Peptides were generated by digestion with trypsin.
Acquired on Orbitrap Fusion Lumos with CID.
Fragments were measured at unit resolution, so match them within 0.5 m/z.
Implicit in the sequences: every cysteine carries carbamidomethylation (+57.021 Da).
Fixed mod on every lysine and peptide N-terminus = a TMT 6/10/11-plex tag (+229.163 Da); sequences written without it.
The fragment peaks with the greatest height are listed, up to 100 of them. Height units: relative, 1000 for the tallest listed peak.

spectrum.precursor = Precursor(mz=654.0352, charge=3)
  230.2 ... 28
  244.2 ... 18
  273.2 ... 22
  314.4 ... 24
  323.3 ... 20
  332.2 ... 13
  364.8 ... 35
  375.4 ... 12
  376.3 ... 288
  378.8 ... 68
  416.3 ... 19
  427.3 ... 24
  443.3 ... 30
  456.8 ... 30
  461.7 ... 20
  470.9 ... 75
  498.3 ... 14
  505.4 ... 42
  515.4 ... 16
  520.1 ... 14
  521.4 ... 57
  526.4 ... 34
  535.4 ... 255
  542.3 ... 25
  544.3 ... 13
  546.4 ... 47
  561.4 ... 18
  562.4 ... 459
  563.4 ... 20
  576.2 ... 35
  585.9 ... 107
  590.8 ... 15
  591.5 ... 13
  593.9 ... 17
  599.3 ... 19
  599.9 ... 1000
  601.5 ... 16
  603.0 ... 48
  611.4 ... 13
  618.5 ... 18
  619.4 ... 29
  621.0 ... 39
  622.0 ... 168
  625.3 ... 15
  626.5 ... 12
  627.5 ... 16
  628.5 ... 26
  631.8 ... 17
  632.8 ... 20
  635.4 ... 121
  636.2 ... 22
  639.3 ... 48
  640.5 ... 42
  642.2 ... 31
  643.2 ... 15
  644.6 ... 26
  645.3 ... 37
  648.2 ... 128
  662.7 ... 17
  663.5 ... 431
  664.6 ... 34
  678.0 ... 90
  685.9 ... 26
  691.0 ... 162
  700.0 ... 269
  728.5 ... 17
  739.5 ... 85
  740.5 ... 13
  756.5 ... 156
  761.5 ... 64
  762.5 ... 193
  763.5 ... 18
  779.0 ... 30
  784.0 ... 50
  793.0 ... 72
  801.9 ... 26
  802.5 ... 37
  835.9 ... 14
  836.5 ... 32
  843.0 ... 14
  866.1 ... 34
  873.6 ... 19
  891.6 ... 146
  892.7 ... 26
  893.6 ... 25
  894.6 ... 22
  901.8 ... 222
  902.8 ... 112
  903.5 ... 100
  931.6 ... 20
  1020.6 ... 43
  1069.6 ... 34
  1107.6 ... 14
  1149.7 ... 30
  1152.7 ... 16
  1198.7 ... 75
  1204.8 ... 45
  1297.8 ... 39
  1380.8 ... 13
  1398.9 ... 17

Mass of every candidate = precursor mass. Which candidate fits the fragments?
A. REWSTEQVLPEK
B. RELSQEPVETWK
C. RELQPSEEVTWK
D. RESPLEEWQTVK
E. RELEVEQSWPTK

Answer C: RELQPSEEVTWK.

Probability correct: 99%
Peak annotations: 376.3: y1, 378.8: b4²⁺, 427.3: b5²⁺, 470.9: b6²⁺, 526.4: b7-H2O²⁺, 535.4: b7²⁺, 562.4: y2, 563.4: y2 iso1, 599.9: b8²⁺, 603.0: y8²⁺, 628.5: b3, 648.2: parent-H2O³⁺, 663.5: y3, 664.6: y3 iso1, 691.0: b10-H2O²⁺, 700.0: b10²⁺, 739.5: b4-NH3, 740.5: b4-NH3 iso1, 756.5: b4, 762.5: y4, 763.5: y4 iso1, 793.0: b11²⁺, 836.5: b5-NH3, 891.6: y5, 892.7: y5 iso1, 1020.6: y6, 1069.6: b7, 1107.6: y7, 1198.7: b8, 1204.8: y8, 1297.8: b9